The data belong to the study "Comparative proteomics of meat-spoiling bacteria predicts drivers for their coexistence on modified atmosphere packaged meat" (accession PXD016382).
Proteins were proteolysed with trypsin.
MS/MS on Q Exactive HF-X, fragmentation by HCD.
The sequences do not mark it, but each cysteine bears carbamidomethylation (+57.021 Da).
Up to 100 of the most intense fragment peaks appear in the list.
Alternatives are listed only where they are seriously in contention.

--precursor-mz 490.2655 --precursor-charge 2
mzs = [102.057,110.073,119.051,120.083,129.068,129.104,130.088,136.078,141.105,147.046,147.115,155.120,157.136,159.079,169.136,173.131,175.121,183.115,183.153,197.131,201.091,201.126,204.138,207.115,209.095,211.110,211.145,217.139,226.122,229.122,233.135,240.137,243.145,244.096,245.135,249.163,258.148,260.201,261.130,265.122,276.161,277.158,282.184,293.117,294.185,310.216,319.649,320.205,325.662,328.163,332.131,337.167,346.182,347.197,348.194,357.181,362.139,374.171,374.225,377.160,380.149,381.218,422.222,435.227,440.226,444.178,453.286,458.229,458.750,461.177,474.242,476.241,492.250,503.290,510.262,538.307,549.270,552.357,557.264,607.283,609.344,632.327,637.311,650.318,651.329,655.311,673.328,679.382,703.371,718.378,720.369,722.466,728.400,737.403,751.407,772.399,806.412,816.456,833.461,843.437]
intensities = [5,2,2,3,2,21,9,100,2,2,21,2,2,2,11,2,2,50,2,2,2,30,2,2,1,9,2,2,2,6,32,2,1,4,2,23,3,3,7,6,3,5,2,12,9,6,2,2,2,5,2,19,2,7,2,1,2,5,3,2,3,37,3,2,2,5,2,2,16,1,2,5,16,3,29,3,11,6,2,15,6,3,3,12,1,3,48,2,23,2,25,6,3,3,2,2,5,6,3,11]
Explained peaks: [(147.115, "y1 +K"), (260.201, "y2 +I"), (503.290, "y4 +NE"), (632.327, "y5 +E"), (703.371, "y6 +A"), (816.456, "y7 +L"), (277.158, "b2 +YL"), (348.194, "b3 +A"), (129.104, "y1-H2O"), (130.088, "y1-NH3"), (243.145, "y4-H2O++"), (249.163, "a2"), (320.205, "a3"), (357.181, "int. NEI"), (444.178, "int. AENE"), (102.057, "imm E"), (136.078, "imm Y")]
Assignment: YLAENEIK [0.99]
Modifications: none | Molecular formula: C44H70N10O15 | Monoisotopic mass: 978.5022 Da | Error: +14.5 ppm | Bond coverage: 6 of 7 | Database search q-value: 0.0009 | Protein: Pyruvate:ferredoxin (Flavodoxin) oxidoreductase (nifJ, A0AAW9JV02) | Location: 531-538 | Organism: Carnobacterium maltaromaticum | Neutral mass: 978.516 Da